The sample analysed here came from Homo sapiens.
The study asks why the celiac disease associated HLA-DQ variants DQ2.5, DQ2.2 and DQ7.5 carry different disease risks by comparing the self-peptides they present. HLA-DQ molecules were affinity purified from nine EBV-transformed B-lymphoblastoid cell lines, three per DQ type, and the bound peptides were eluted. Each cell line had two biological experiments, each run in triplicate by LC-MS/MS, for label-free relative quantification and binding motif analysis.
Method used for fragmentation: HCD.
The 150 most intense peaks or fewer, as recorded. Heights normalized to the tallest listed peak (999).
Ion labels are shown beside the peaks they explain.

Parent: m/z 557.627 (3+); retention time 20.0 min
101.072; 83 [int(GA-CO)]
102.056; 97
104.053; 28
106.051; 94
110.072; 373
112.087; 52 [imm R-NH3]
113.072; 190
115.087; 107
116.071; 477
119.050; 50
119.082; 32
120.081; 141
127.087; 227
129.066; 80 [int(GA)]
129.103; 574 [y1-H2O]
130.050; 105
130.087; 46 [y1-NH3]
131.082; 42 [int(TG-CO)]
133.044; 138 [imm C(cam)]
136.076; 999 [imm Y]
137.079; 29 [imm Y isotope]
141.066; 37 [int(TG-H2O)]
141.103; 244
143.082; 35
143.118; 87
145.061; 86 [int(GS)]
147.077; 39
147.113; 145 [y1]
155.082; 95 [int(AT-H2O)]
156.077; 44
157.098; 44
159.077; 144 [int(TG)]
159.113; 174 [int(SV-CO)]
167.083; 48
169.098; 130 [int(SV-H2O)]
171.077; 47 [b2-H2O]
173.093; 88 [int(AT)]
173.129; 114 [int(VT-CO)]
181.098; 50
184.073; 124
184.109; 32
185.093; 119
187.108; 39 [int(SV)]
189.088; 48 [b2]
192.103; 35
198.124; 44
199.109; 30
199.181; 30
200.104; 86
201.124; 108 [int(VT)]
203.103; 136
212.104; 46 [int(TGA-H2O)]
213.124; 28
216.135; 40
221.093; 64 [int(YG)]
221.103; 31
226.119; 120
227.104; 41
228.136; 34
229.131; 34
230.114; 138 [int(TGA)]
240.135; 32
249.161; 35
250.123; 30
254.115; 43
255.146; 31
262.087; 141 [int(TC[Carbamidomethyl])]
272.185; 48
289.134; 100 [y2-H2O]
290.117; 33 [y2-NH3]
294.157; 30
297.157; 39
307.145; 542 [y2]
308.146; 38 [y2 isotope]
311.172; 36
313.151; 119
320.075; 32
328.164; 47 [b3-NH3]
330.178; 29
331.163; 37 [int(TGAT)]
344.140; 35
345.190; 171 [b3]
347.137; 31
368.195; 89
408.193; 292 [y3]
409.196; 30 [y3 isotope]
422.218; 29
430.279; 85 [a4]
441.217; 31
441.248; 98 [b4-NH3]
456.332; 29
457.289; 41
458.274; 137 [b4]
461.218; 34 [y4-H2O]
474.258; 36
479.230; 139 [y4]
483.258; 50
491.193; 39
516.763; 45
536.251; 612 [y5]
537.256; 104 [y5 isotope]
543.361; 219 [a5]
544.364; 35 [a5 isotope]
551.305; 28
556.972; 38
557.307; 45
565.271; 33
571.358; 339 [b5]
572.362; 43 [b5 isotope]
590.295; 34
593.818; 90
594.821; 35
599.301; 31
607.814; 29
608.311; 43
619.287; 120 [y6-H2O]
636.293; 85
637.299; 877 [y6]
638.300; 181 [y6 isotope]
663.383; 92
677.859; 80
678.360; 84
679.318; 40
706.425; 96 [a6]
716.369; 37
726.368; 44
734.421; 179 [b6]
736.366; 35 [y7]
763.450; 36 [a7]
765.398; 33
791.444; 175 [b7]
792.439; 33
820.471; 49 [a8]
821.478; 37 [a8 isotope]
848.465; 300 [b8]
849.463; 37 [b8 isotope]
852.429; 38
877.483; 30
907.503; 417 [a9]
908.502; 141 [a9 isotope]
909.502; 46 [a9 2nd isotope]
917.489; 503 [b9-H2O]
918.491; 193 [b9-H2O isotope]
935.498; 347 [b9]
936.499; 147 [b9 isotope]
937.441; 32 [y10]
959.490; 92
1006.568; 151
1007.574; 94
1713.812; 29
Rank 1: STRIIYGGSVTGATC[Carbamidomethyl]K [0.99]
PTMs: carbamidomethylation on C15; Calculated monoisotopic mass: 1669.8458 Da; Backbone bonds with an ion: 14 of 15; Order not fixed by the main ion series: S1-T2